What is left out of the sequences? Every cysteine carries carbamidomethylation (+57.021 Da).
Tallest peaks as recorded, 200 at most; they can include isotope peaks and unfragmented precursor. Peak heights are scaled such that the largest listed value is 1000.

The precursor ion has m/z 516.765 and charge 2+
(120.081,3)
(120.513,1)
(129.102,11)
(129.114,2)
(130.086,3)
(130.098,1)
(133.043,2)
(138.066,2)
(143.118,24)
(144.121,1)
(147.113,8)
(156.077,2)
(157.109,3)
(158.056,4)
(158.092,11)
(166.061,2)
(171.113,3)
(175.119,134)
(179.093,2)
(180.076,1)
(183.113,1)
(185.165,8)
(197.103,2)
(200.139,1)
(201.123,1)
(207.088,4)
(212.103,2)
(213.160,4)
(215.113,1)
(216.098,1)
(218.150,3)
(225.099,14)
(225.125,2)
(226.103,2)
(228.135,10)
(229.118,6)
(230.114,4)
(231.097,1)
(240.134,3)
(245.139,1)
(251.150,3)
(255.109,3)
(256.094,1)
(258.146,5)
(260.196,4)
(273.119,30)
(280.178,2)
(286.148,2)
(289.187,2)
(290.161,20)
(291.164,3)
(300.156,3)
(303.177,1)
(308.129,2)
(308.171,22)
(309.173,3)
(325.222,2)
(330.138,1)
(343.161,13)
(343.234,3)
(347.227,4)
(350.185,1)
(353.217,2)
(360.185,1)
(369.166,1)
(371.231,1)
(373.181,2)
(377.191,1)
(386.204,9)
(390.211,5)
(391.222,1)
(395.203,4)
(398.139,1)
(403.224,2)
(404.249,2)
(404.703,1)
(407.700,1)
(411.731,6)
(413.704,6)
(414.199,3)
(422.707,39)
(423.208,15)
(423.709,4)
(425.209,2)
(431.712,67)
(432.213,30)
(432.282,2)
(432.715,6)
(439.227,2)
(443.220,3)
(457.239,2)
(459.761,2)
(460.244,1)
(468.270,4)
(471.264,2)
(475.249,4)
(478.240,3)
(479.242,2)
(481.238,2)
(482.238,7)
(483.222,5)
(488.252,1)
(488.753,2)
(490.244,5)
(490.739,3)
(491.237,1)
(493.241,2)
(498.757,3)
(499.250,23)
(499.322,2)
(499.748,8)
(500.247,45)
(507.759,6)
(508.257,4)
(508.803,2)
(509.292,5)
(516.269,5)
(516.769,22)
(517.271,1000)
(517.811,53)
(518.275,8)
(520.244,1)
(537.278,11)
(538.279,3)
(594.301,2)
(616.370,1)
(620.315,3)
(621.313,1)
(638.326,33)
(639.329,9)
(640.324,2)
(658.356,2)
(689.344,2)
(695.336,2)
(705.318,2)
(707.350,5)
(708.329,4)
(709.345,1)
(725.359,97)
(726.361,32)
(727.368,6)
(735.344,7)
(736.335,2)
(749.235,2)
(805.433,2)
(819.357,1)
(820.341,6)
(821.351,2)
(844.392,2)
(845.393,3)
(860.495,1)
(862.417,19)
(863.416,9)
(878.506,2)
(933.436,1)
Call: GIHSTFSQR
Reliability: firm, 99%
PTMs: none | Monoisotopic mass: 1031.5148 Da | Intensity explained: 32% | Cleavages seen: 8 of 8 | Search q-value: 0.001 | Order not fixed by the main ion series: none
Labelled peaks:
* 175.119 = y_1
* 725.359 = y_6
* 431.712 = y_7^2
* 422.707 = y_7-H2O^2
* 638.326 = y_5
* 726.361 = y_6 13C
* 432.213 = y_7^2 13C
* 143.118 = a_2
* 308.171 = b_3
* 290.161 = b_3-H2O
* 862.417 = y_7
* 423.208 = y_7-H2O^2 13C
* 225.099 = internal HS
* 158.092 = y_1-NH3
* 537.278 = y_4
* 639.329 = y_5 13C
* 863.416 = y_7 13C
* 727.368 = y_6 13C2
* 507.759 = precursor-H2O^2
* 432.715 = y_7^2 13C2
* 390.211 = y_3
* 707.350 = y_6-H2O
* 207.088 = internal HS-H2O
* 708.329 = y_6-NH3
* 423.709 = y_7-H2O^2 13C2
* 395.203 = b_4
* 508.257 = precursor-H2O^2 13C
* 171.113 = b_2
* 120.081 = imm F
* 620.315 = y_5-H2O
* 538.279 = y_4 13C
* 291.164 = b_3-H2O 13C
* 157.109 = y_1-H2O
* 478.240 = b_5-H2O
* 309.173 = b_3 13C
* 845.393 = y_7-NH3
* 251.150 = internal IH
* 197.103 = internal HS-CO
* 373.181 = y_3-NH3
* 286.148 = y_2-NH3
* 439.227 = internal IHST
* 280.178 = a_3
* 479.242 = b_5-H2O 13C
* 129.114 = imm R
* 226.103 = internal HS 13C
* 488.252 = y_8^2
* 144.121 = a_2 13C
* 621.313 = y_5-H2O 13C
* 303.177 = y_2
* 377.191 = b_4-H2O
* 216.098 = internal SQ

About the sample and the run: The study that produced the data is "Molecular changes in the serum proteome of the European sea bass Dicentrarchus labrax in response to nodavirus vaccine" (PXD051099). Sample origin: Dicentrarchus labrax. Sample conditions: material: blood serum. Digestion enzyme: trypsin. Data acquired on Orbitrap Exploris 480.